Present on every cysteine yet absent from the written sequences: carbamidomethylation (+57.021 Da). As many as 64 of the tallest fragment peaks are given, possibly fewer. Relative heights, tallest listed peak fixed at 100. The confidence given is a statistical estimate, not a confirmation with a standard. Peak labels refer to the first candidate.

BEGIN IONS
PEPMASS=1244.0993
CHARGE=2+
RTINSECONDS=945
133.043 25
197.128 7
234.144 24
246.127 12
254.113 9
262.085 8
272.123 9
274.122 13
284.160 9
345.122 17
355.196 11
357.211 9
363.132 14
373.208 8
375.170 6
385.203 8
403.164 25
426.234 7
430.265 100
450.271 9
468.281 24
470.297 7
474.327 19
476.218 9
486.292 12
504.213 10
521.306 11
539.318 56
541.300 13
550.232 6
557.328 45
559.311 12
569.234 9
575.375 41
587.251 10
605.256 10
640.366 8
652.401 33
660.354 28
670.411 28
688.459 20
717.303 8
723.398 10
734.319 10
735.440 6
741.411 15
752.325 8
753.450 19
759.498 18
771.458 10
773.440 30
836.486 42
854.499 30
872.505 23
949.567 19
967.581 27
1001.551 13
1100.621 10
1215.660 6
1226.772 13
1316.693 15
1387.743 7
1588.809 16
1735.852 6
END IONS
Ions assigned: {"y4": 430.265, "y7": 773.440, "y8-H2O": 854.499, "y6": 660.354, "internal-CLE": 403.164, "imm C(cam)": 133.043, "y2": 234.144, "y8": 872.505, "b3-H2O": 345.122, "y15": 1588.809, "y12": 1316.693, "b3": 363.132, "y9": 1001.551, "y5-H2O": 541.300, "y5": 559.311, "y10": 1100.621, "b5-H2O": 587.251, "internal-TCLE": 504.213, "b6-H2O": 734.319, "b5": 605.256, "internal-PVS": 284.160, "b4": 476.218, "b6": 752.325, "y13": 1387.743, "internal-CLEF": 550.232, "y11": 1215.660, "y16": 1735.852, "internal-TCL": 375.170}
Top candidate: TTCLEFFSNATDVEVLTEPVSK (firm)
PTMs: only the fixed ones | Explained intensity: 45% | Bonds covered: 16 of 21 | Order taken from the database: T1-C3, S8-N9, P19-V20, S21-K22

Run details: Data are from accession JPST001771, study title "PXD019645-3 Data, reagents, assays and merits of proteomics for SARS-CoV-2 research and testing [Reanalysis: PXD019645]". Cell lysates digested, peptides fractionated into many fractions (possibly stable isotope labelled), analysed by LC-MS/MS on an Orbitrap Fusion Lumos; reanalysed with MaxQuant. Experimental condition: material: cells. Enzyme used for proteolysis: trypsin. Recorded on Orbitrap Fusion Lumos.